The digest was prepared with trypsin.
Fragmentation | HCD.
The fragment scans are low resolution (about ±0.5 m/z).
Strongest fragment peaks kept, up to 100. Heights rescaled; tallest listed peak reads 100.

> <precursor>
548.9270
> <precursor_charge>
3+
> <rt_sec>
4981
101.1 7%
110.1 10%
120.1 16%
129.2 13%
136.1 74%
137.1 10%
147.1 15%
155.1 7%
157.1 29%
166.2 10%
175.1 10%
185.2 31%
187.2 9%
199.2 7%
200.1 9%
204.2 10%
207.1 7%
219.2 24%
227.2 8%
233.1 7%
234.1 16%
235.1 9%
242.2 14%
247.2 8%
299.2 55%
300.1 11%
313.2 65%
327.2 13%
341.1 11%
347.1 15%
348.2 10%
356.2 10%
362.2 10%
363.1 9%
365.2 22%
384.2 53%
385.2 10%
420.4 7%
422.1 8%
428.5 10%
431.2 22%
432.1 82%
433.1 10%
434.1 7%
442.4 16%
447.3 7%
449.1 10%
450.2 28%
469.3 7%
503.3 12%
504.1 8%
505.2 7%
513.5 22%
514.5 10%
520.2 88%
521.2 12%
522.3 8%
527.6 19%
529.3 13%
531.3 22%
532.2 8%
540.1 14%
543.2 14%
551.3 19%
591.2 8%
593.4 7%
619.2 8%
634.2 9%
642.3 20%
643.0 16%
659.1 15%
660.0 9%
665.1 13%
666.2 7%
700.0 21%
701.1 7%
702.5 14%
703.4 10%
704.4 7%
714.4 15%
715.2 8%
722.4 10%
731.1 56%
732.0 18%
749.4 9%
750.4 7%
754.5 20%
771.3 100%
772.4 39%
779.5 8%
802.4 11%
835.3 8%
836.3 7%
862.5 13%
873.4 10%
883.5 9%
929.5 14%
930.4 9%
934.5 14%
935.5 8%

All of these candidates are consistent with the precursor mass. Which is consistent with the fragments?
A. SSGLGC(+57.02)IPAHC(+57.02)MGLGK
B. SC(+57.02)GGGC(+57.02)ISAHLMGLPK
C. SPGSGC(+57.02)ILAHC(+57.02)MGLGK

Candidate C.

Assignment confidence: confident
Peak assignments: y1 +K at 147.1, y2 +G at 204.2, y7 at 802.4, y8 +A at 873.4, y13^2 at 702.5, y14^2 +G at 731.1, y15^2 +P at 779.5, y15^3 at 520.2, b2 +SP at 185.2, b3 +G at 242.2, b9^2 at 422.1, y1-H2O at 129.2, y3-H2O at 299.2, y4-H2O at 356.2, a2 at 157.1, b13^2 or y6 at 665.1, p-H2O^3 at 543.2, imm(H) at 110.1